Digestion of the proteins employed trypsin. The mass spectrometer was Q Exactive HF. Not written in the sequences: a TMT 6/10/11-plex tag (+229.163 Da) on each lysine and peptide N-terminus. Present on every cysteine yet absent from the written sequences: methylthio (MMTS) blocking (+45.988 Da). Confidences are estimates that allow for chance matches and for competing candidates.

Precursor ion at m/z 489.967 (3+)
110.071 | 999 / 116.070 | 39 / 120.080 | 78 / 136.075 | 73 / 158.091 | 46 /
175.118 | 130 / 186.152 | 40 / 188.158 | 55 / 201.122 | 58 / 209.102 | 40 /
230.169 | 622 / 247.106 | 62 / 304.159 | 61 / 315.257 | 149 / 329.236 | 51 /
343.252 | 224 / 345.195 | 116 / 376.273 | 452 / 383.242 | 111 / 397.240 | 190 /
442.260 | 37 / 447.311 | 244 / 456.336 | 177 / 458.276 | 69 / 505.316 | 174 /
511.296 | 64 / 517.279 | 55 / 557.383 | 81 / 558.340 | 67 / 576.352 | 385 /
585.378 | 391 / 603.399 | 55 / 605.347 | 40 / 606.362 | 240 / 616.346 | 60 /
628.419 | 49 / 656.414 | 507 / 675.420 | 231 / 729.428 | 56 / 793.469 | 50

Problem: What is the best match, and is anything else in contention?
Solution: ILEAHVEAK
Probability: 99%

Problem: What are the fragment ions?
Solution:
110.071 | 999 imm(H) / 116.070 | 39 ? / 120.080 | 78 ? / 136.075 | 73 ? / 158.091 | 46 ? /
175.118 | 130 ? / 186.152 | 40 ? / 188.158 | 55 ? / 201.122 | 58 ? / 209.102 | 40 int. AH /
230.169 | 622 tag ion / 247.106 | 62 ? / 304.159 | 61 ? / 315.257 | 149 a(1) / 329.236 | 51 ? /
343.252 | 224 b(1) / 345.195 | 116 ? / 376.273 | 452 y(1) / 383.242 | 111 ? / 397.240 | 190 b(5)++ /
442.260 | 37 y(6)++ / 447.311 | 244 y(2) / 456.336 | 177 b(2) / 458.276 | 69 ? / 505.316 | 174 ? /
511.296 | 64 b(7)++ / 517.279 | 55 ? / 557.383 | 81 a(3) / 558.340 | 67 y(3)-H2O / 576.352 | 385 y(3) /
585.378 | 391 b(3) / 603.399 | 55 ? / 605.347 | 40 ? / 606.362 | 240 ? / 616.346 | 60 ? /
628.419 | 49 a(4) / 656.414 | 507 b(4) / 675.420 | 231 y(4) / 729.428 | 56 ? / 793.469 | 50 b(5)

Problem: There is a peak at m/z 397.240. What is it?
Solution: mz=397.240; ion=b(5)++; description=the first 5 residues (ILEAH), charge 2+

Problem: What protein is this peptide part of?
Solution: Tripartite motif-containing protein 72 (Trim72, Q1XH17, Mus musculus), residues 390 to 398; the same sequence is also encoded elsewhere (other genes: 1).